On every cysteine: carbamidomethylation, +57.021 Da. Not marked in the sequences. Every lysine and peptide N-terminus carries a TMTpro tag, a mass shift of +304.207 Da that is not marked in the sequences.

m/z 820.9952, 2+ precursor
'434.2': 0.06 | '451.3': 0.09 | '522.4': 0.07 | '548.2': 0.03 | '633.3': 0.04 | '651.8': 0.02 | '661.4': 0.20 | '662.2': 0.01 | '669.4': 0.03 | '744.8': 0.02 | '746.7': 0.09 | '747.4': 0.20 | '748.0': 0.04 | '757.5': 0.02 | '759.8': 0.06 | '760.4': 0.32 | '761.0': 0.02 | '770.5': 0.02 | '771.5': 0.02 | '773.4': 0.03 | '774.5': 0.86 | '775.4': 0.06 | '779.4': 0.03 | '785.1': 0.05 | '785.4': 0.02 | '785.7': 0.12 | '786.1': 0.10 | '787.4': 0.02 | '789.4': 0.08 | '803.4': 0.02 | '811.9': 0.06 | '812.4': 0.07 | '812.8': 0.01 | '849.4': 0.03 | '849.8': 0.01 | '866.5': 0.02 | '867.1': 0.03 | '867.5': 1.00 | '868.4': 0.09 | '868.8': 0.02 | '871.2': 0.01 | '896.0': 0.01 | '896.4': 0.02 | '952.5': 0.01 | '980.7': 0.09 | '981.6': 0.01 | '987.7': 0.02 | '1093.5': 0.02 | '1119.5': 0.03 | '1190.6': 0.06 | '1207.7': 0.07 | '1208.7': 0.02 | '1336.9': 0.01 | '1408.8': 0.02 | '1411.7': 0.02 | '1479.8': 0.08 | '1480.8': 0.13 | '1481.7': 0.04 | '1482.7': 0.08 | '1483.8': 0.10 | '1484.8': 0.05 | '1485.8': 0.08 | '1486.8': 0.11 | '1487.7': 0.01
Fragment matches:
451.3 y1 +K
522.4 y2 +A
669.4 y3 +F
867.5 y5 +PT
980.7 y6 +I
1207.7 y8 +NL
548.2 b2 +EN
661.4 b3 +L
774.5 b4 +I
1119.5 b7 +PTF
849.4 y5-H2O
633.3 a3
811.9 p-H2O^2
775.4 b4 isotope
868.4 y5 isotope
981.6 y6 isotope
1208.7 y8 isotope
Candidate: ENLIPTFAK
Confidence: 99%
Molecular formula: C64[13C]14H127N13[15N]4O20 | Error: -2.2 ppm | Bond coverage: 7 of 8 | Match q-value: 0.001 | Observed mass: 1639.976 Da

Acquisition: The biological source of the sample is Streptomyces formicae. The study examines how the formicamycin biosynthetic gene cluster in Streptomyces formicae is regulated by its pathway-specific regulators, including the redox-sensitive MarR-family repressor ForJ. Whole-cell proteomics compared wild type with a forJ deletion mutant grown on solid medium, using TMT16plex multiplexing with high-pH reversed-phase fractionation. The sample: material: whole-cell biomass; medium: SFM agar; time: 5 days growth. Protein cleavage by trypsin. The fragmentation method was CID, and the measurements were made on Orbitrap Eclipse. The fragment scans are low resolution (about ±0.5 m/z).